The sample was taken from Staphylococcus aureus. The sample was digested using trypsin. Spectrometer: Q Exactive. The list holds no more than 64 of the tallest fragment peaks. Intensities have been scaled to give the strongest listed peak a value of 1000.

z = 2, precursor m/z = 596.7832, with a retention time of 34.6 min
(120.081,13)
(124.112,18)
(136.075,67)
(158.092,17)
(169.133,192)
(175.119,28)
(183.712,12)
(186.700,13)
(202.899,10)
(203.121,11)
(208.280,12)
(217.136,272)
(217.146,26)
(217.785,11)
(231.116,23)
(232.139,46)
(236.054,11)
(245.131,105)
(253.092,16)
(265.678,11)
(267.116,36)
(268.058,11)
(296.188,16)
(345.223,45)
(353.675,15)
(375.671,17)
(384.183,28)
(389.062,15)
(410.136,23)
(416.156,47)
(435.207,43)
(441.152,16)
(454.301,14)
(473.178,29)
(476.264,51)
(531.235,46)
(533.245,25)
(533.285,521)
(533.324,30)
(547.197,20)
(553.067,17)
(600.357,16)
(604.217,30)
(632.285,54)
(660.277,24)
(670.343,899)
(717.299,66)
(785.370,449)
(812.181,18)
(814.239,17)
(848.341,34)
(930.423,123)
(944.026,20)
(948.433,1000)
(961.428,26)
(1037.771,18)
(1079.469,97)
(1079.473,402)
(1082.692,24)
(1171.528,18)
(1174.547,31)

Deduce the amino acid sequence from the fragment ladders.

The precursor appears at m/z 596.7832 with charge 2+; its neutral mass is 1191.552 Da.

We read the y series from the C-terminus, starting from water plus a proton (19.018):
y1 175.119: +156.101 = R
y2 232.139: +57.020 = G
y3 345.223: +113.084 = L/I
y4 476.264: +131.041 = M
y5 533.285: +57.021 = G
y6 670.343: +137.058 = H
y7 785.370: +115.027 = D
y8 948.433: +163.063 = Y
y9 1079.473: +131.040 = M
From the last y ion to the whole peptide (MH+): 113.09 = L/I

b ions read from the N-terminal end; the starting point is a proton (1.007):
b2 245.131: +244.124 = a mass that would fit F + P, or L/I + M
b(n) 660.277: +415.146 = a stretch of undetermined residues
b(n) 717.299: +57.022 = G
b(n) 848.341: +131.042 = M
b(n) 961.428: +113.087 = L/I
Beyond the last b ion, up to the whole peptide (MH+, less water): 213.12 = a mass that would fit G + R, or N + V

Matched to LMYDHGMIGR, 1191.553 Da calc. Caveat: nothing in these steps tells L from I.

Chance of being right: 0.99
Matched peaks:
mz,ion
948.433,y8
670.343,y6
533.285,y5
785.370,y7
1079.473,y9
217.136,a2
930.423,y8-18
245.131,b2
136.075,imm. Y
717.299,b6
632.285,a5
476.264,y4
416.156,internal-YDH
531.235,y9-18^2+
232.139,y2
345.223,y3
848.341,b7
473.178,internal-YDHG
384.183,y7-18^2+
175.119,y1
961.428,b8
660.277,b5
410.136,internal-MYD
547.197,internal-MYDH
158.092,y1-17
253.092,internal-DH
441.152,internal-DHGM